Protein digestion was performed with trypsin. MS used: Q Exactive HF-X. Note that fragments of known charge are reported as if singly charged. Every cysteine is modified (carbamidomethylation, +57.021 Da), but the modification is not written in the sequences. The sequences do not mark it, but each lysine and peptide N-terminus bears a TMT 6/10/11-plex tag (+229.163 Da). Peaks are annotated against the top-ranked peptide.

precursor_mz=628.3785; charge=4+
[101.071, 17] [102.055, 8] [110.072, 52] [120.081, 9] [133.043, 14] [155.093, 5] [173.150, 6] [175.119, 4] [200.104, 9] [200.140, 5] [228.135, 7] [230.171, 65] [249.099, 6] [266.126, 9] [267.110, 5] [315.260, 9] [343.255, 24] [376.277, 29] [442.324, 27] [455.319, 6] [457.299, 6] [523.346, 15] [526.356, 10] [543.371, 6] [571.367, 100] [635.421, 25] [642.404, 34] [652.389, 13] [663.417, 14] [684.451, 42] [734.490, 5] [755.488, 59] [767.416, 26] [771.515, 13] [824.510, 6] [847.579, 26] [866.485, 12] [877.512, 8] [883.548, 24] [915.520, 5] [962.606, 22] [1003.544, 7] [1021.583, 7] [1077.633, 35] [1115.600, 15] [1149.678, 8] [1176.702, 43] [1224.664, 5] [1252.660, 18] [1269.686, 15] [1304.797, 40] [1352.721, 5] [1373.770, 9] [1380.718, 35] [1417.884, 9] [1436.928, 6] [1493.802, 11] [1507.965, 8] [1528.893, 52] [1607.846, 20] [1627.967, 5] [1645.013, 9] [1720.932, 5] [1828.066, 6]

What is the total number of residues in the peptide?
It contains 16 residues.

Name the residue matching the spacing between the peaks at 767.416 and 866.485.
The gap amounts to 99.069; the matching residue is valine (V) at residue mass 99.068.

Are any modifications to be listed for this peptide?
None to report.

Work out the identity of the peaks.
{"immonium Q": 101.07, "immonium E": 102.06, "immonium H": 110.07, "immonium F": 120.08, "internal AQ": 200.10, "internal QV-CO": 200.14, "internal QV": 228.14, "intact tag": 230.17, "a1": 315.26, "b1": 343.26, "y1": 376.28, "b2": 442.32, "internal PK": 455.32, "y2": 523.35, "internal PKA": 526.36, "a3": 543.37, "b3": 571.37, "y3": 652.39, "internal PKAH": 663.42, "b4": 684.45, "b5": 755.49, "y4": 767.42, "y5": 866.49, "internal PKAHVD": 877.51, "b6": 883.55, "y6": 1003.54, "b9": 1436.93, "b10": 1507.97, "y9": 1528.89, "y10": 1627.97, "b11": 1645.01}

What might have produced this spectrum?
LVEIAQVPKAHVDEFK
Reliability: 99%
Other possibilities: -

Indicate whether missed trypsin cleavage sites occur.
1, on the C-terminal side of K9.

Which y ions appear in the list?
y1, y2, y3, y4, y5, y6, y9 and y10.

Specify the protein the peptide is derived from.
UTP--glucose-1-phosphate uridylyltransferase (UGP2, Q16851), residues 304 to 319.

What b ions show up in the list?
b1, b2, b3, b4, b5, b6, b9, b10 and b11.